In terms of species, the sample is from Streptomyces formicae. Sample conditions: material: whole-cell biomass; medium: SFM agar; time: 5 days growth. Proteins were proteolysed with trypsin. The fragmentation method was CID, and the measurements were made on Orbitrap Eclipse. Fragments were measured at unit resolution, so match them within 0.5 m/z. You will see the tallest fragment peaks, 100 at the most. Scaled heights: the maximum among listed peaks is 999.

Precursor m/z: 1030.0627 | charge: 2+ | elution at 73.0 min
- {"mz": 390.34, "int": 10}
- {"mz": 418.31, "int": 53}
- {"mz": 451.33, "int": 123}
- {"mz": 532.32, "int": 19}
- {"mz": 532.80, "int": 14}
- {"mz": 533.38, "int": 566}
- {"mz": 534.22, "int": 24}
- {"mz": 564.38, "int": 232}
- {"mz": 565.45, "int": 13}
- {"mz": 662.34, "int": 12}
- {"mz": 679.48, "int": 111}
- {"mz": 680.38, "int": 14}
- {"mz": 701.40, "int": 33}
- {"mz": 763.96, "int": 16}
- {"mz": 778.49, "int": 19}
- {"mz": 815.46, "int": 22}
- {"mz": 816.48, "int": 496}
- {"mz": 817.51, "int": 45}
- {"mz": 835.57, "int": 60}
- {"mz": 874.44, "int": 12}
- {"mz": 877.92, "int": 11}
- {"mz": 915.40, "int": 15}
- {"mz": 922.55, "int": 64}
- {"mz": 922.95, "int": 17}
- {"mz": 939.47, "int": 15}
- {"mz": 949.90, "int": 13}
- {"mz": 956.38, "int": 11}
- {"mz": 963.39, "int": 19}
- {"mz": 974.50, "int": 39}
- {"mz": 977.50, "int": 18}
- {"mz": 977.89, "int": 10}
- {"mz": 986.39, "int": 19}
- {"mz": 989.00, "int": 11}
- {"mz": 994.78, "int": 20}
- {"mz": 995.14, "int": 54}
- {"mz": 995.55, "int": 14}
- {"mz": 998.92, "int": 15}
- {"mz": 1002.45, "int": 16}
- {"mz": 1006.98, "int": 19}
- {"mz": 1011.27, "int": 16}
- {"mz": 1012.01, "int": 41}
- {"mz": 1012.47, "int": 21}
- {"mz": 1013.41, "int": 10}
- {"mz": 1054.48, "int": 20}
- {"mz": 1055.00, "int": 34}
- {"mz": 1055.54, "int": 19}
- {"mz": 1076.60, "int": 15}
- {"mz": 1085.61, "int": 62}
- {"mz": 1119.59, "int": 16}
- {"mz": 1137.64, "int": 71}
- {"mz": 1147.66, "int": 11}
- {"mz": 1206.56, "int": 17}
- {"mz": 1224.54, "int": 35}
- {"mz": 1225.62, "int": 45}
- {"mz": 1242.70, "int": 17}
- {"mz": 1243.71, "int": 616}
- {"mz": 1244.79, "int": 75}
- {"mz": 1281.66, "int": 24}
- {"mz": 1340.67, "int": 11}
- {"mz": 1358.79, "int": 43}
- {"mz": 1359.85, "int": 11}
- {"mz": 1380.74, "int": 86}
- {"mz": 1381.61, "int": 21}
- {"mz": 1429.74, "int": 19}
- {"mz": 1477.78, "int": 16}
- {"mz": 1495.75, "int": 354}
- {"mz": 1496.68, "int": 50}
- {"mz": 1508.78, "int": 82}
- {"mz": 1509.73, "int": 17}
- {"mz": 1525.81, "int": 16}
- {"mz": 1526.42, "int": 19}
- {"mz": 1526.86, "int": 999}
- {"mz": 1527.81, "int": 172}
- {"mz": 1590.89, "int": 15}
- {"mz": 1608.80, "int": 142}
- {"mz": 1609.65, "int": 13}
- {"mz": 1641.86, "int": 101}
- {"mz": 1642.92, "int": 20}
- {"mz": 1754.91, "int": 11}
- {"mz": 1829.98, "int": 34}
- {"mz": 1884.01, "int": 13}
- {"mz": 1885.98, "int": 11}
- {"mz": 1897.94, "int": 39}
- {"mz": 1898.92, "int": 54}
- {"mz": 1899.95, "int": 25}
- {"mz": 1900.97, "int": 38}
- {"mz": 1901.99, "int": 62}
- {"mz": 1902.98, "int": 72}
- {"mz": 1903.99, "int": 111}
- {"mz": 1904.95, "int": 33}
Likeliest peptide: (+304.21)-LDPADGTYSGVDIK(+304.21) (0.99)
Modified residues: a TMTpro tag on the N-terminus and a TMTpro tag on K14
Monoisotopic mass: 2058.1130 Da
Error: -1.1 ppm
Explained intensity: 79%
Bond coverage: 11 of 13
From protein: Cyclohexadienyl dehydratase (KY5_0958c, A0A291Q3A5)
Order taken from the database: P3-A4, G6-T7
Ion assignments:
mz,ion
418.31,b(1)
451.33,y(1)
533.38,b(2)
534.22,b(2) 13C
564.38,y(2)
565.45,y(2) 13C
679.48,y(3)
680.38,y(3) 13C
701.40,b(4)
778.49,y(4)
816.48,b(5)
835.57,y(5)
922.55,y(6)
974.50,b(7)
1085.61,y(7)
1137.64,b(8)
1224.54,b(9)
1225.62,y(9)-H2O
1243.71,y(9)
1244.79,y(9) 13C
1281.66,b(10)
1358.79,y(10)
1359.85,y(10) 13C
1380.74,b(11)
1381.61,b(11) 13C
1495.75,b(12)
1496.68,b(12) 13C
1508.78,y(12)-H2O
1509.73,y(12)-H2O 13C
1526.86,y(12)
1527.81,y(12) 13C
1608.80,b(13)
1609.65,b(13) 13C
1641.86,y(13)
1642.92,y(13) 13C